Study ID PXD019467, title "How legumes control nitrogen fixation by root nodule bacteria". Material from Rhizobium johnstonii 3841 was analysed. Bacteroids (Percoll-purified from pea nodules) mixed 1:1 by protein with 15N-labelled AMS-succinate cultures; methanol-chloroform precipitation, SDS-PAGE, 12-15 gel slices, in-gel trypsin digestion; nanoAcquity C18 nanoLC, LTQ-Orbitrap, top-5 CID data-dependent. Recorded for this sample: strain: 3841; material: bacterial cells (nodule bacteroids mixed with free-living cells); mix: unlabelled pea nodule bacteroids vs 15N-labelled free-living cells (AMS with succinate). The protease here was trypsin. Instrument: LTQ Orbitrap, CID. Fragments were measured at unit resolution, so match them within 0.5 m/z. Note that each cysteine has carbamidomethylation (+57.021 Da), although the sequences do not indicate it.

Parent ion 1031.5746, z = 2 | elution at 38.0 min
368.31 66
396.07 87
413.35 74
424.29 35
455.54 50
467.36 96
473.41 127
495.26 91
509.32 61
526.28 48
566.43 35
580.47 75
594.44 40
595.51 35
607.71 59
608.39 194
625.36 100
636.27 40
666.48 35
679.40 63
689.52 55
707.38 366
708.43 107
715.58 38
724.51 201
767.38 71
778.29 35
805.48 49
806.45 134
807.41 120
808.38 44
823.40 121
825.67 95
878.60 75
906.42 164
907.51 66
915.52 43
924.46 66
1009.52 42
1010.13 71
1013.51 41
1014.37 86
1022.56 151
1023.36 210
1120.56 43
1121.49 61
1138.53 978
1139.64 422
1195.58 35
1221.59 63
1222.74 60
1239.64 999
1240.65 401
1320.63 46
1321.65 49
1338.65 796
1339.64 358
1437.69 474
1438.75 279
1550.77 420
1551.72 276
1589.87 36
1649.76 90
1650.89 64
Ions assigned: 396.07 b5-17, 473.41 y4, 495.26 b6-17, 608.39 b7-17, 625.36 b7, 707.38 b8-17, 708.43 b8-17 iso1, 724.51 b8, 805.48 b9-18, 806.45 b9-17, 823.40 b9, 825.67 y14^2+, 878.60 y7, 906.42 b10-18, 924.46 b10, 1022.56 p-18^2+, 1120.56 y9-18, 1121.49 y9-17, 1138.53 y9, 1139.64 y9 iso1, 1221.59 y10-18, 1222.74 y10-18 iso1, 1239.64 y10, 1240.65 y10 iso1, 1320.63 y11-18, 1321.65 y11-17, 1338.65 y11, 1339.64 y11 iso1, 1437.69 y12, 1438.75 y12 iso1, 1550.77 y13, 1551.72 y13 iso1, 1589.87 b15, 1649.76 y14, 1650.89 y14 iso1
ID: VGANAVLVVTPYYNKPTQK (99%)
Mods: none
Formula: C95H152N24O27
Backbone bonds with an ion: 8 of 18
Taxon: Rhizobium johnstonii
Residues the ladder does not order: V1-A5, P11-Y12, Y13-K15, P16-K19